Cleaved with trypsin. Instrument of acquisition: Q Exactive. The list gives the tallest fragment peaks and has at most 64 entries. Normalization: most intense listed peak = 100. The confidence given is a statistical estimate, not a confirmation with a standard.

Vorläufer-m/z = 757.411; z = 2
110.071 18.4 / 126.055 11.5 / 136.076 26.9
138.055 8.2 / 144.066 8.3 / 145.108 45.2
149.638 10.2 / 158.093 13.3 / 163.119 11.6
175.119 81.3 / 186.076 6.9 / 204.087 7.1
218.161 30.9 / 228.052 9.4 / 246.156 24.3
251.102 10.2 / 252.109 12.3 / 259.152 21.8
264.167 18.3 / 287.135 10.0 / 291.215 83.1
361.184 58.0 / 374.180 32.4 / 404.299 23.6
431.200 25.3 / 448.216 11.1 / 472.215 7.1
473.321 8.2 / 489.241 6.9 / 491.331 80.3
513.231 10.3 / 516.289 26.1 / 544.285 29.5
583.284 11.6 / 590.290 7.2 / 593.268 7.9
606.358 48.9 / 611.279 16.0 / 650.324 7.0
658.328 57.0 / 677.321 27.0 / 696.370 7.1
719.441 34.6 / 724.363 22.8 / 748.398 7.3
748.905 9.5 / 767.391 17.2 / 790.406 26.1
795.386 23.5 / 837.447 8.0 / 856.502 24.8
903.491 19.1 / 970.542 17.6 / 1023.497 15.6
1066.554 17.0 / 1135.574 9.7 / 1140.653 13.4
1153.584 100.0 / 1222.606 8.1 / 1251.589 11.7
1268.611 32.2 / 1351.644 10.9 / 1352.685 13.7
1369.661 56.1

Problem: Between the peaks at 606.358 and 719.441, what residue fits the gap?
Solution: The residue matching the gap of 113.083 is leucine or isoleucine (L/I), residue mass 113.084.

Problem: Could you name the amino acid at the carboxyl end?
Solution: Lysine [K].

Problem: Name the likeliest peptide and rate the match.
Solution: {"[+144.1021]-NDGLNHLDSLK[+144.1021]": "very high, 99%"}

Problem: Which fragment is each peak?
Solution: 110.071 imm(H), 145.108 tag ion, 259.152 b1, 291.215 y1, 374.180 b2, 404.299 y2, 431.200 b3, 473.321 y3-18, 491.331 y3, 516.289 a4, 544.285 b4, 606.358 y4, 658.328 b5, 719.441 y5, 748.905 precursor-17^2, 767.391 a6, 795.386 b6, 856.502 y6, 970.542 y7, 1023.497 b8, 1140.653 y9

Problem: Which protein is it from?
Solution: Hemoglobin subunit beta-1 (Hbb-b1, P02088), residues 73 to 83 (other genes whose proteins hold it: 2).

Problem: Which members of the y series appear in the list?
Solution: y1, y2, y3, y4, y5, y6, y7 and y9.